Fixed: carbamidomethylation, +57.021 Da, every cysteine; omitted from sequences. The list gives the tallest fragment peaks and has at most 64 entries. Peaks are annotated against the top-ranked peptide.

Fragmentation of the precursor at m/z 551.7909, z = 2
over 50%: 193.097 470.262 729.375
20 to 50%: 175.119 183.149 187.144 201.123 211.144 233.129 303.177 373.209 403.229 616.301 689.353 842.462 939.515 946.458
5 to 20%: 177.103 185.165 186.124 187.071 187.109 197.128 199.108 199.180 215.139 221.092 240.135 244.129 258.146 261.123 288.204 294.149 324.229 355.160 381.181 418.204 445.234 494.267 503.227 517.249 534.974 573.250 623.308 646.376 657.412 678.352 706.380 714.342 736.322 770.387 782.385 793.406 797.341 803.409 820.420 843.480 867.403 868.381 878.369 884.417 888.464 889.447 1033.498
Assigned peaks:
373.209  y3 +PEK
244.129  y4++ +N
729.375  y6 +LE
842.462  y7 +L
939.515  y8 +P
470.262  y8++
261.123  b2 +YP
258.146  y2-H2O
233.129  a2
324.229  PLL internal
Interpretation: YPLLENPEK (99%)
Modified residues: none | Molecular formula: C51H79N11O16 | Calculated mass: 1101.5706 Da | Cleavages seen: 5 of 8 | Neutral mass: 1101.567 Da | Order not shown by the fragments: L4-E5, P7-K9
Likely co-fragmented peptide: GYNFELSM(+15.99)K, charge 2, m/z 552.75; its peaks: b2 221.092, y2 294.149, y3 381.181, y4 494.267, y5 623.308, y7 884.417

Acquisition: Material from Aquifex aeolicus was analysed. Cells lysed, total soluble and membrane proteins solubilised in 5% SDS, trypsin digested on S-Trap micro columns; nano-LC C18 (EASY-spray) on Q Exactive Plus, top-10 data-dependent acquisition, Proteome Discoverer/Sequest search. Conditions of this sample: strain: VF5; material: cells; medium: SME mineral medium with thiosulfate under H2/CO2; time: late exponential phase; extract: total protein extract (5% SDS), S-Trap digestion. Peptides were generated by digestion with trypsin. MS2 fragmentation method: HCD.